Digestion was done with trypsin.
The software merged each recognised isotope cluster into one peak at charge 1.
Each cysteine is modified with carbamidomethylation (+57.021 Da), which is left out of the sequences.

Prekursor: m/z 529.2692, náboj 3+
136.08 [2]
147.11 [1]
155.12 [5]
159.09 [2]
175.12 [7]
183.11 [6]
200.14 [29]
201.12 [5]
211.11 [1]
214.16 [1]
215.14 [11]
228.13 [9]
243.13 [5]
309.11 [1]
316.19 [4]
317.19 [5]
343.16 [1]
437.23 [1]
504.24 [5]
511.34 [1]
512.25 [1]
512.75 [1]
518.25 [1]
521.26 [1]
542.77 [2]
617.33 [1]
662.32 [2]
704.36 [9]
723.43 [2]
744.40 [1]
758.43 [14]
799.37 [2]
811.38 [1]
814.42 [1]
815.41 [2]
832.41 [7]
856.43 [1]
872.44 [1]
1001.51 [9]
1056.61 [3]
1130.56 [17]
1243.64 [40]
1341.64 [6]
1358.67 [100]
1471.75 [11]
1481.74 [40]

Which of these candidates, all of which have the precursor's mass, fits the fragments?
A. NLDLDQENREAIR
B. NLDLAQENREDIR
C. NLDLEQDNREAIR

Select C (NLDLEQDNREAIR).

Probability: 0.99
Peaks accounted for: 175.12 (y1) | 200.14 (a2) | 211.11 (b2-NH3) | 215.14 (int. LE-CO) | 228.13 (b2) | 243.13 (int. LE) | 343.16 (b3) | 437.23 (y7²⁺) | 758.43 (y6) | 856.43 (y7-NH3) | 1001.51 (y8) | 1130.56 (y9) | 1243.64 (y10) | 1341.64 (y11-NH3) | 1358.67 (y11) | 1471.75 (y12)